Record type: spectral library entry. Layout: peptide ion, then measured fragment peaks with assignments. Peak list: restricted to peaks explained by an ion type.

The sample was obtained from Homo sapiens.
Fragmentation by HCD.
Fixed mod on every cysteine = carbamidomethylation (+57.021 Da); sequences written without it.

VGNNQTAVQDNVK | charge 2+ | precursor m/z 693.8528
101.071 / 10 Imm-Q, 129.102 / 21 a2, 130.086 / 14 y1-17, 147.113 / 35 y1, 157.097 / 18 b2,
172.072 / 10 internal-GN, 228.134 / 7 internal-VQ, 229.093 / 14 internal-NN, 230.077 / 9 internal-DN, 243.109 / 17 internal-NQ,
244.093 / 10 internal-QD, 246.181 / 15 y2, 271.140 / 23 b3, 286.115 / 11 internal-GNN, 343.198 / 9 y3-17,
358.136 / 14 internal-QDN, 360.224 / 37 y3, 368.157 / 21 b4-17, 385.183 / 25 b4, 414.175 / 7 internal-GNNQ,
457.205 / 16 internal-VQDN, 458.226 / 7 y4-17, 475.251 / 45 y4, 496.216 / 14 b5-17, 513.242 / 9 b5,
585.300 / 14 y5-18, 586.283 / 25 y5-17, 603.310 / 68 y5, 668.297 / 6 b7-17, 702.379 / 72 y6,
773.417 / 94 y7, 856.456 / 7 y8-18, 874.465 / 100 y8, 984.511 / 8 y9-18, 985.496 / 21 y9-17,
1002.523 / 15 y9, 1099.538 / 6 y10-17, 1116.566 / 11 y10
Reliability: secure, 99%

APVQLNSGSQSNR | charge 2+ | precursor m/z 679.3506
141.104 / 9 a2, 169.099 / 52 b2, 169.135 / 8 internal-PV-28, 197.130 / 13 internal-PV, 228.134 / 6 internal-VQ,
268.167 / 13 b3, 325.190 / 33 internal-PVQ, 396.227 / 43 b4, 509.313 / 12 b5, 635.315 / 10 y12-17^2+,
643.828 / 50 y12^2+, 648.307 / 16 y6, 670.835 / 10 precursor-17^2+, 735.343 / 44 y7, 849.388 / 100 y8,
962.474 / 83 y9, 1073.501 / 16 y10-17, 1090.539 / 70 y10, 1189.597 / 40 y11
Reliability: secure, 99%

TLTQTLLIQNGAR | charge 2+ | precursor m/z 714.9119
101.072 / 26 Imm-Q, 129.066 / 27 internal-GA, 175.119 / 37 y1, 187.144 / 100 a2, 197.129 / 17 b2-18,
212.103 / 15 internal-TQ-18, 215.139 / 55 b2, 230.114 / 36 internal-TQ, 286.151 / 12 y3-17, 298.176 / 14 b3-18,
303.179 / 10 y3, 313.151 / 17 internal-TQT-18, 316.188 / 10 b3, 331.162 / 14 internal-TQT, 400.193 / 5 y4-17,
417.219 / 17 y4, 426.235 / 11 b4-18, 527.274 / 12 b5-18, 528.257 / 11 b5-17, 545.280 / 43 y5,
658.364 / 73 b6, 771.448 / 86 b7, 884.532 / 52 b8, 985.579 / 61 y9, 1096.608 / 9 y10-17,
1113.632 / 19 y10, 1214.686 / 23 y11
Reliability: secure, 99%

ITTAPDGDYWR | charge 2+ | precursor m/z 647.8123
136.077 / 1 Imm-Y, 145.098 / 4 internal-TA-28, 173.093 / 3 internal-TA, 175.120 / 5 y1, 185.093 / 8 internal-PD-28,
187.145 / 16 a2, 197.130 / 10 b2-18, 213.089 / 3 internal-PD, 215.140 / 14 b2, 298.178 / 28 b3-18,
316.188 / 4 b3, 344.173 / 1 y2-17, 359.233 / 2 a4, 369.215 / 8 b4-18, 385.137 / 4 internal-PDGD,
387.225 / 1 b4, 445.696 / 4 y7-18^2+, 454.701 / 32 y7^2+, 490.221 / 3 y8^2+, 524.265 / 17 y3,
531.739 / 3 y9-18^2+, 696.314 / 31 y5, 811.340 / 12 y6, 908.395 / 100 y7, 979.432 / 18 y8,
1080.483 / 34 y9, 1181.535 / 7 y10, 1182.536 / 8 y10 isotope
Reliability: secure, 99%